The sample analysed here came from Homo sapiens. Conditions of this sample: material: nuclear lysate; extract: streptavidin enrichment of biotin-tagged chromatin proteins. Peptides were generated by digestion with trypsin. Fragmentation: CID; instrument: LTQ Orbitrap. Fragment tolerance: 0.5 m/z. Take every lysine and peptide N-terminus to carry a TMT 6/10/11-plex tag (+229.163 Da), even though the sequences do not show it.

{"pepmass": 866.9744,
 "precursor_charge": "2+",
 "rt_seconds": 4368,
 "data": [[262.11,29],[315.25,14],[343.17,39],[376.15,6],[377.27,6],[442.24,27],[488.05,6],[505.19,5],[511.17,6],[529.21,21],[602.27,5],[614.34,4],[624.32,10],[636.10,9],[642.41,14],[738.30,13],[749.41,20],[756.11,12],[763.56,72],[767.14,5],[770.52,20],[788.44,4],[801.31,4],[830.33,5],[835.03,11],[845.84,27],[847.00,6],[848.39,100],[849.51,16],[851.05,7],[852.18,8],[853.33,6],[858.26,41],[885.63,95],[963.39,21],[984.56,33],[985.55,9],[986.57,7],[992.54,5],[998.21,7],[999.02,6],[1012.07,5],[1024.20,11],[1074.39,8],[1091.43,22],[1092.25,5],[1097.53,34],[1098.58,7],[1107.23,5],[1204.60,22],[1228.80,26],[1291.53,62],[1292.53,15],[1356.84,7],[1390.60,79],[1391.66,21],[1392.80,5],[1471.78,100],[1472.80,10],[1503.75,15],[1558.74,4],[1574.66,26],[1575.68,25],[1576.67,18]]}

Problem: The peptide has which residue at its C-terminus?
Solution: The residue is arginine (R).

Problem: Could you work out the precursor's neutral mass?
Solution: 1731.934 Da, from (m/z − 1.00728) × 2.

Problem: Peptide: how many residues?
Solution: The peptide is 13 residues long.

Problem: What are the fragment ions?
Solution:
262.11 y2
315.25 a1
343.17 b1
377.27 y3
442.24 b2
505.19 y4
511.17 b3-18
529.21 b3
614.34 a4
624.32 b4-18
636.10 y5
642.41 b4
749.41 y6
770.52 b5
830.33 y7-18
848.39 y7
849.51 y7 13C
858.26 parent-18^2+
885.63 b6
963.39 y8
984.56 b7
985.55 b7 13C
1074.39 y9-17
1091.43 y9
1092.25 y9 13C
1097.53 b8
1098.58 b8 13C
1204.60 y10
1228.80 b9
1291.53 y11
1292.53 y11 13C
1356.84 b10
1390.60 y12
1391.66 y12 13C
1471.78 b11
1472.80 b11 13C
1558.74 b12

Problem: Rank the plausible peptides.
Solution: {"IVSLQDVLMQDSR": "99%"}

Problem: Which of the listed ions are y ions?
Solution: y2, y3, y4, y5, y6, y7, y8, y9, y10, y11 and y12.